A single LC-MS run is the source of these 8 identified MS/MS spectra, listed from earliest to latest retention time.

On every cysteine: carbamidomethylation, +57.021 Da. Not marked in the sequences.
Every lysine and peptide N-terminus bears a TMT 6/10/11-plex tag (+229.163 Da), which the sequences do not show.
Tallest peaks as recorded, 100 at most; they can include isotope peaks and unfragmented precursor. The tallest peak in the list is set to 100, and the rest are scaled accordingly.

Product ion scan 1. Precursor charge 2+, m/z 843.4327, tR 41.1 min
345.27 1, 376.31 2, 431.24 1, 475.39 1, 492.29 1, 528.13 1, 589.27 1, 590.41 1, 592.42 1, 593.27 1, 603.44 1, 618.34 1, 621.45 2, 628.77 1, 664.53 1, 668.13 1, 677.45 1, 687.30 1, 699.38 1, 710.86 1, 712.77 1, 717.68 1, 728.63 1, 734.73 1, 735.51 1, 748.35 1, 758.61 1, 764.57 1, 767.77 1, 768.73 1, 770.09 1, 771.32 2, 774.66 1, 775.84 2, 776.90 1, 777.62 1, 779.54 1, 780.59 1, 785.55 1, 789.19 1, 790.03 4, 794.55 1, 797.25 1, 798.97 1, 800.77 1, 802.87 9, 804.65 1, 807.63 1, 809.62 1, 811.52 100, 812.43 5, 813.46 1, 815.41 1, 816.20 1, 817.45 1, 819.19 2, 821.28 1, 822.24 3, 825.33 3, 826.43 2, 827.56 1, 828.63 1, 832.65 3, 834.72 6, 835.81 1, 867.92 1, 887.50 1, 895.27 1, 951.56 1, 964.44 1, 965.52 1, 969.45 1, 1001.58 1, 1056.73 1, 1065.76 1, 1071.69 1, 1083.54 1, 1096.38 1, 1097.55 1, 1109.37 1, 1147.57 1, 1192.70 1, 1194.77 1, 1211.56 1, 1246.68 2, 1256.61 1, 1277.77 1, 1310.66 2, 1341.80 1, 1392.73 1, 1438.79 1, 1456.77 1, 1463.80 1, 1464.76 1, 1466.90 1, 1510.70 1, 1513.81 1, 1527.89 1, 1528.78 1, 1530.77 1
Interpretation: DFENSM(ox)NQVK [90%]
Explained intensity: 8%
Bond coverage: 3 of 9
Stretches of unproven order: D1-E3, N4-S5, M6-V9
Peaks accounted for: 376.31 y1, 621.45 b3, 822.24 b5, 834.72 p-18^2, 1310.66 b9

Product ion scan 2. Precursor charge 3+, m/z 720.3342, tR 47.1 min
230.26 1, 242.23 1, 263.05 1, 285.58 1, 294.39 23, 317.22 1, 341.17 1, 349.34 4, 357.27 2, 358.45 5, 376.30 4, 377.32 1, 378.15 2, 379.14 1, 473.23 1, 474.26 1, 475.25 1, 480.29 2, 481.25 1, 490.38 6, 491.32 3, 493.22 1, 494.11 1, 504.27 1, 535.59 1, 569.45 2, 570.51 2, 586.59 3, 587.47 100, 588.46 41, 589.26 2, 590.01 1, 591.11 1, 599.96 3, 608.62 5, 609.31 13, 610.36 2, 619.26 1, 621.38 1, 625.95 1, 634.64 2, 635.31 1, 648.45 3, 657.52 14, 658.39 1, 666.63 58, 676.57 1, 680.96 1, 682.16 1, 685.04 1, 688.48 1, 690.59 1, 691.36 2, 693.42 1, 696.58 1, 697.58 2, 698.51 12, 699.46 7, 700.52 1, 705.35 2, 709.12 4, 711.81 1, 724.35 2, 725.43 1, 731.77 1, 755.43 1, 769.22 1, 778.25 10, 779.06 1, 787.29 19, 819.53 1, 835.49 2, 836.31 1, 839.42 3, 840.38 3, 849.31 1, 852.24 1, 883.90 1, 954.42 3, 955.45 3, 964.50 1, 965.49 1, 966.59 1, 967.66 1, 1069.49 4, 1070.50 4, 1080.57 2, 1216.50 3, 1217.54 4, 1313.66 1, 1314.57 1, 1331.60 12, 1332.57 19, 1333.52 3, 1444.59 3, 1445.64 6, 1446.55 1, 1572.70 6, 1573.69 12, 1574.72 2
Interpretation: SYEDDDDM(ox)DLQPNK [99%]
Explained intensity: 66%
Bond coverage: 10 of 13
Stretches of unproven order: S1-Y2, E3-D5
Peaks accounted for: 294.39 y3^2, 376.30 y1, 377.32 y1 M+1, 480.29 b2, 481.25 b2 M+1, 490.38 y2, 587.47 y3, 588.46 y3 M+1, 599.96 b8-18^2, 657.52 b9-18^2, 666.63 b9^2, 698.51 y4-17, 778.25 b11-18^2 or b11-17^2, 787.29 b11^2, 839.42 b5, 954.42 b6, 1069.49 b7, 1216.50 b8, 1331.60 b9, 1444.59 b10, 1572.70 b11

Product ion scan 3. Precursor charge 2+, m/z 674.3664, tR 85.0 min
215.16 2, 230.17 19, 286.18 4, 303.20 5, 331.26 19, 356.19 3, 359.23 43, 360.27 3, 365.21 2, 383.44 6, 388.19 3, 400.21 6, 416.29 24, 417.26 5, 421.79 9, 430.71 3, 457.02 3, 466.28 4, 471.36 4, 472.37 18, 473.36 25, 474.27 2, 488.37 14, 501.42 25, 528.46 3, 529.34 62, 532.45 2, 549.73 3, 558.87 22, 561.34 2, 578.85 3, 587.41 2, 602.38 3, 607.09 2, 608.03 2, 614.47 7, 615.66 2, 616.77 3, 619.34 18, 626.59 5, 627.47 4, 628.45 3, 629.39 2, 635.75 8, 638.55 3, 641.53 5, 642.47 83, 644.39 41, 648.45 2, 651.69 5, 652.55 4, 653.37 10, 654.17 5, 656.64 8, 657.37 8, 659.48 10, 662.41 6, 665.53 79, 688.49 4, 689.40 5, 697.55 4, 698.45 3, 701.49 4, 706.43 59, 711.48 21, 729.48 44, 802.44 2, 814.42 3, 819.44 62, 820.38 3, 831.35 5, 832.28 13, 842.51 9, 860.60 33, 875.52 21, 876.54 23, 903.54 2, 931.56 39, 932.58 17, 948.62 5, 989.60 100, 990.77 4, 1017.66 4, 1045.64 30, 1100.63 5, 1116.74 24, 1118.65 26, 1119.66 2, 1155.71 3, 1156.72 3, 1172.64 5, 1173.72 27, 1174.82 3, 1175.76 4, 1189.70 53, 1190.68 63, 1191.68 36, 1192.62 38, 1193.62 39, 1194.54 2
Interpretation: EGLLSMANAGR [99%]
Explained intensity: 59%
Bond coverage: 10 of 10
Stretches of unproven order: none
Peaks accounted for: 215.16 y2-17, 286.18 y3-17, 303.20 y3, 331.26 a1, 359.23 b1, 360.27 b1 M+1, 400.21 y4-17, 416.29 b2, 417.26 y4, 471.36 y5-17, 488.37 y5, 501.42 a3, 529.34 b3, 602.38 y6-17, 614.47 a4, 619.34 y6, 642.47 b4, 665.53 p-18^2, 689.40 y7-17, 701.49 a5, 706.43 y7, 711.48 b5-18, 729.48 b5, 802.44 y8-17, 819.44 y8, 820.38 y8 M+1, 842.51 b6-18, 860.60 b6, 903.54 a7, 931.56 b7, 932.58 y9, 989.60 y10, 990.77 y10 M+1, 1017.66 a8, 1045.64 b8, 1116.74 b9, 1155.71 b10-18, 1156.72 b10-17, 1173.72 b10, 1174.82 b10 M+1

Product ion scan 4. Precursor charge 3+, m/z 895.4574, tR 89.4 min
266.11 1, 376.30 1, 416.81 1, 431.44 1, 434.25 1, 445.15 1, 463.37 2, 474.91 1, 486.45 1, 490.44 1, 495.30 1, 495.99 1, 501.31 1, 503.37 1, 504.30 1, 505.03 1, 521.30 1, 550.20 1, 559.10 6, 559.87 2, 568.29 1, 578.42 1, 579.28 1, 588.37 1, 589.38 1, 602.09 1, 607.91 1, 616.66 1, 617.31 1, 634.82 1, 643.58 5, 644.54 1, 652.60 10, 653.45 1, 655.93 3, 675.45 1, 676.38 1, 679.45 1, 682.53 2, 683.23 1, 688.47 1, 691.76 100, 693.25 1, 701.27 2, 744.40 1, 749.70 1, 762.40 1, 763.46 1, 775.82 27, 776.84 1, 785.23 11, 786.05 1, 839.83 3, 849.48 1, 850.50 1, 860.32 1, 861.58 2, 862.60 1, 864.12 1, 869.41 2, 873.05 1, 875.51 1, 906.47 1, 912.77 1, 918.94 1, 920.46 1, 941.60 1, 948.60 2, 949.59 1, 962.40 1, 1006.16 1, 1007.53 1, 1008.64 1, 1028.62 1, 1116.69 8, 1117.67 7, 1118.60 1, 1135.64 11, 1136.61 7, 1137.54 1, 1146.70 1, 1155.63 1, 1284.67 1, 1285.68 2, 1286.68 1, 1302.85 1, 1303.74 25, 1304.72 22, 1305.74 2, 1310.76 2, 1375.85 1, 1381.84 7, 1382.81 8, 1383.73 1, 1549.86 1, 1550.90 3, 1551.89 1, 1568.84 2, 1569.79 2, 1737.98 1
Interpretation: EAASSSSGTQPAPPAPASPWDSK [90%]
Explained intensity: 80%
Bond coverage: 7 of 22
Stretches of unproven order: E1-T9, P11-A12, P14-A15, P16-A17, P19-K23
Peaks accounted for: 559.10 y8^2, 643.58 b12-18^2, 652.60 b12^2, 691.76 y11^2, 701.27 b13^2, 775.82 y13^2, 785.23 b15^2, 839.83 y14^2, 861.58 y5, 862.60 y5 M+1, 948.60 y6, 949.59 y6 M+1, 1116.69 y8, 1135.64 b10, 1136.61 b10 M+1, 1285.68 b12-18, 1286.68 b12-18 M+1, 1303.74 b12, 1304.72 b12 M+1, 1381.84 y11, 1382.81 b13-18, 1383.73 b13-18 M+1, 1550.90 b15-18, 1551.89 b15-18 M+1

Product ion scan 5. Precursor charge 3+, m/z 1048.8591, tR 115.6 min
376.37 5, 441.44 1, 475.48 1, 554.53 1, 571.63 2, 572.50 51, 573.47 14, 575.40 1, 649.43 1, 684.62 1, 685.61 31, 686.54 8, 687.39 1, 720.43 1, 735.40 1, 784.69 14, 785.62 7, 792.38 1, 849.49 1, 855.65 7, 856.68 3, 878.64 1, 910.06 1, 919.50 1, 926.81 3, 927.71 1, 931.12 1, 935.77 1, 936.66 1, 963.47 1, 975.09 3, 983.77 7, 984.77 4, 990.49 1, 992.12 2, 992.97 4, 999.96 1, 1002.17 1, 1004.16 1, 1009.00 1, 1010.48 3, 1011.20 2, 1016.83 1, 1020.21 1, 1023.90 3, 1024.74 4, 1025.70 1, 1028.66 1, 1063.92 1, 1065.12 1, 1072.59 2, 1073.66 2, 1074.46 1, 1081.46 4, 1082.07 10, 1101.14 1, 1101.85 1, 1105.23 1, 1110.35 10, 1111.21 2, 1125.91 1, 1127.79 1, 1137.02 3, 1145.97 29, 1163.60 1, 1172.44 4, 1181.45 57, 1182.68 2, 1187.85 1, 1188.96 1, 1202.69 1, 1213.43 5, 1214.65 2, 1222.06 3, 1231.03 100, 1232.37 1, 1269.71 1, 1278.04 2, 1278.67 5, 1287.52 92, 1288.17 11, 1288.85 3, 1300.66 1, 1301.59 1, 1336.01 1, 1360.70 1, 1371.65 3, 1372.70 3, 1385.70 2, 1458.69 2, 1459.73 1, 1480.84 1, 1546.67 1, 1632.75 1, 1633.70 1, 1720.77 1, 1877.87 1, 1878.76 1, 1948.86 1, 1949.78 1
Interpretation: SGGGSCGGGGSYSASSSSSAAAAAGAAVLPVK [99%]
Explained intensity: 79%
Bond coverage: 10 of 31
Stretches of unproven order: S1-A14, S15-A21, P30-V31
Peaks accounted for: 376.37 y1, 572.50 y3, 573.47 y3 M+1, 685.61 y4, 686.54 y4 M+1, 784.69 y5, 785.62 y5 M+1, 855.65 y6, 856.68 y6 M+1, 926.81 y7, 927.71 y7 M+1, 975.09 b21^2, 983.77 y8, 984.77 y8 M+1, 1010.48 b22^2, 1072.59 b24-18^2, 1081.46 b24^2, 1110.35 b25^2, 1145.97 b26^2, 1181.45 b27^2, 1231.03 b28^2, 1287.52 b29^2, 1371.65 b14, 1372.70 b14 M+1

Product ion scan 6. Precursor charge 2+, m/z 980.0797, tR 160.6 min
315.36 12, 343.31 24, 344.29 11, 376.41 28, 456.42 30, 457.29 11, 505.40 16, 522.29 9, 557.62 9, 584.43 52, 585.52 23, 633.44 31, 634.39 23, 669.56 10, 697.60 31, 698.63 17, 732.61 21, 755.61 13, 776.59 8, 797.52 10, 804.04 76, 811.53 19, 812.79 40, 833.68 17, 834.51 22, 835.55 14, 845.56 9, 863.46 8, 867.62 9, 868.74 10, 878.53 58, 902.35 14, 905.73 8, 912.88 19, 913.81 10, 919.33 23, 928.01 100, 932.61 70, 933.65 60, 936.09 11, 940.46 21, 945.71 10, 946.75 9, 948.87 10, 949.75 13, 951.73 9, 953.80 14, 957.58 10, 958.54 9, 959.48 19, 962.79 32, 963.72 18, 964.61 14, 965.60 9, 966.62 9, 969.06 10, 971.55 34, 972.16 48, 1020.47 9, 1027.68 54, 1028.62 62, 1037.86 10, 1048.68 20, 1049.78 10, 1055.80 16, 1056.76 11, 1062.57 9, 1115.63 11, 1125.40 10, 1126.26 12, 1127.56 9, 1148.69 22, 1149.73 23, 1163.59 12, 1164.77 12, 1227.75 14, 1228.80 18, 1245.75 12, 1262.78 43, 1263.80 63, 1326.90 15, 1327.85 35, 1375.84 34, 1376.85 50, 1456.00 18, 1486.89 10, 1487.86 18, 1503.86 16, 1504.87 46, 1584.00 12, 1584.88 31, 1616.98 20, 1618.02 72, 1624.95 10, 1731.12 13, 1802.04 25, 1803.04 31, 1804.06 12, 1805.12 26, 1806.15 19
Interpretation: IIQINTDSLVQEK [99%]
Explained intensity: 31%
Bond coverage: 11 of 12
Stretches of unproven order: T6-D7
Peaks accounted for: 315.36 a1, 343.31 b1, 376.41 y1, 456.42 b2, 457.29 b2 M+1, 505.40 y2, 584.43 b3, 585.52 b3 M+1, 633.44 y3, 669.56 a4, 697.60 b4, 698.63 b4 M+1, 732.61 y4, 811.53 b5, 845.56 y5, 932.61 y6, 971.55 p-18^2, 1027.68 b7, 1148.69 y8, 1227.75 b9, 1245.75 y9-17, 1262.78 y9, 1326.90 b10, 1375.84 y10, 1486.89 y11-17, 1503.86 y11, 1584.00 b12, 1616.98 y12

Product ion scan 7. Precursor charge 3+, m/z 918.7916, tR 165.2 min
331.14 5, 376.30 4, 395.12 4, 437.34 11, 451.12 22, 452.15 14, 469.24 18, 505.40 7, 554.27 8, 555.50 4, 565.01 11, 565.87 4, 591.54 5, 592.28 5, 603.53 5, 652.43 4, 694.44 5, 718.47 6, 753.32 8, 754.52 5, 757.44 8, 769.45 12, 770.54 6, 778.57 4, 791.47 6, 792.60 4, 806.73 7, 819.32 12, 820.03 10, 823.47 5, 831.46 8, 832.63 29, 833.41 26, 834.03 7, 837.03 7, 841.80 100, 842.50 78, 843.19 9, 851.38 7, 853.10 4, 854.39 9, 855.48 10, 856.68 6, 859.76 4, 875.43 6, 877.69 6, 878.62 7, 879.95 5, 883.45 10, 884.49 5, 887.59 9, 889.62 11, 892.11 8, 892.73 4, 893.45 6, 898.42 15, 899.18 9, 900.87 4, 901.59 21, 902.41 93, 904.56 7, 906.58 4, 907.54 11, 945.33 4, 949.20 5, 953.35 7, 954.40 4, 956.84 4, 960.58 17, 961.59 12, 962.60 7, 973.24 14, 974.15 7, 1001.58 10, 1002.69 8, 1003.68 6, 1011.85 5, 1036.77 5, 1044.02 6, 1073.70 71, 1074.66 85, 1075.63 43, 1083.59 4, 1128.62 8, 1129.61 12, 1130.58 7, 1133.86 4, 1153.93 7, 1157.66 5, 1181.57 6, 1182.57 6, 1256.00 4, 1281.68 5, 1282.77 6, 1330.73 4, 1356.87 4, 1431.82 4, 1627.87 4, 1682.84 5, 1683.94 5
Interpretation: MELDLELPPGTGGSPAEGGGSGGGGGLR [90%]
Explained intensity: 23%
Bond coverage: 4 of 27
Stretches of unproven order: M1-L3, L5-L7, P8-S14, P15-R28
Peaks accounted for: 565.01 y14^2, 603.53 b3, 718.47 b4, 757.44 y10-17, 832.63 y21-18^2, 841.80 y21^2, 898.42 y22^2 or b16^2, 960.58 y12 or b6, 1073.70 b7, 1128.62 y14

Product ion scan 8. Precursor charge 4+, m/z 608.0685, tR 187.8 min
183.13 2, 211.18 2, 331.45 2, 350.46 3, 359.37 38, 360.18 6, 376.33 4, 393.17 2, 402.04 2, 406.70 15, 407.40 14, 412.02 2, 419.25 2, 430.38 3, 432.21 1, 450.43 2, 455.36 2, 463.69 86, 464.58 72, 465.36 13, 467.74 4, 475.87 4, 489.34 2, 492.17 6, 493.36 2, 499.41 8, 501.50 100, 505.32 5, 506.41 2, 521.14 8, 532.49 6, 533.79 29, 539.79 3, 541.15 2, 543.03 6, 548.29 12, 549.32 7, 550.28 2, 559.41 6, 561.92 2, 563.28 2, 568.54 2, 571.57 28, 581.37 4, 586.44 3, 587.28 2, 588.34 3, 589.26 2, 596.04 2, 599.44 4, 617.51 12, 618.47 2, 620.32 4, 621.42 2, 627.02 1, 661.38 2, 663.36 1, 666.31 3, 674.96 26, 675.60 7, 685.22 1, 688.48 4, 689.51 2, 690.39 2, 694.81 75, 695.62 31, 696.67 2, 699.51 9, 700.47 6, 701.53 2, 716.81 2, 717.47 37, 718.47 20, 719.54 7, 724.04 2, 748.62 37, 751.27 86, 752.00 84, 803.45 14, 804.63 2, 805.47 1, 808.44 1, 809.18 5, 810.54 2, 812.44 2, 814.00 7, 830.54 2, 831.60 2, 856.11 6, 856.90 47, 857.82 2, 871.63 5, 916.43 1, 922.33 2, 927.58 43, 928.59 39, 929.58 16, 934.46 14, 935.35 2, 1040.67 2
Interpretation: SLEEDMFDGLILHHLFQR [99%]
Explained intensity: 11%
Bond coverage: 7 of 17
Stretches of unproven order: S1-L2, F7-D8, G9-H14, L15-R18
Peaks accounted for: 430.38 b2, 559.41 b3, 563.28 y4, 617.51 y10^2, 674.96 y11^2 or b10-18^2, 688.48 b4, 689.51 b4 M+1, 748.62 y12^2, 803.45 b5, 804.63 b5 M+1, 814.00 y13^2, 871.63 y14^2, 934.46 b6, 935.35 b6 M+1

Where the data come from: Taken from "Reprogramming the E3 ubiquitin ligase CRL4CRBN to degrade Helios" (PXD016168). The sample analysed here came from Homo sapiens. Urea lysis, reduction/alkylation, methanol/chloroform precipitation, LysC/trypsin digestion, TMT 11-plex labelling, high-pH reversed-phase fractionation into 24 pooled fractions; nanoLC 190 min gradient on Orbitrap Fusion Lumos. Peptides were produced with trypsin as the protease. Data were collected with CID fragmentation on Orbitrap Fusion Lumos. Low-resolution MS/MS; allow 0.5 m/z on fragment masses.